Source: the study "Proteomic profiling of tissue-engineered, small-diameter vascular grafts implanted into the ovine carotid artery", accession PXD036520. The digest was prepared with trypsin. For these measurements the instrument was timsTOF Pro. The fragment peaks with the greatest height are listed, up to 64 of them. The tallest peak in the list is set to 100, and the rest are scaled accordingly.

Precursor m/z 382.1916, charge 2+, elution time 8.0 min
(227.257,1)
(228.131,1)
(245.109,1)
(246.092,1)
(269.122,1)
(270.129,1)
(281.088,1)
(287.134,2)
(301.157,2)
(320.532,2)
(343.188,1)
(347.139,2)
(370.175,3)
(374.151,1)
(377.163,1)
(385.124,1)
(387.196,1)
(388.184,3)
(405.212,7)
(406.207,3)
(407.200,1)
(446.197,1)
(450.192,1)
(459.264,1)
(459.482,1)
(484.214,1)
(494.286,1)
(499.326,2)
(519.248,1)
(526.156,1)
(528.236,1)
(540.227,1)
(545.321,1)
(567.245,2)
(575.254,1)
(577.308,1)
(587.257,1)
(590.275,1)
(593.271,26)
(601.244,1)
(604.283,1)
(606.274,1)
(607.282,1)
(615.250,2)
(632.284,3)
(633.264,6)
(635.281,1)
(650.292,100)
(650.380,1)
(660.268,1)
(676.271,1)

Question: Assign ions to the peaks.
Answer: y3 (405.212); y5 (593.271); y6 (650.292); b3 (228.131); y2-NH3 (287.134); y3-H2O (387.196); y3-NH3 (388.184); y5-H2O (575.254); y6-H2O (632.284); y6-NH3 (633.264); internal-GGM (246.092); internal-GGMT (347.139)

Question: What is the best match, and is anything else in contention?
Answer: IGGMTER
Certainty: very strong

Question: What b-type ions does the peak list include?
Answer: b3.

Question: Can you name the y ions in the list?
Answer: y3, y5 and y6.

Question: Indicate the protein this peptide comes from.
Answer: Fumarate hydratase, mitochondrial (FH, C5IWV1), residues 81 to 87; it is shared, with other genes numbering 1.

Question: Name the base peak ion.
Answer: Ion: y6. m/z: 650.292. Corresponds to the last 6 residues (GGMTER), charge 1+.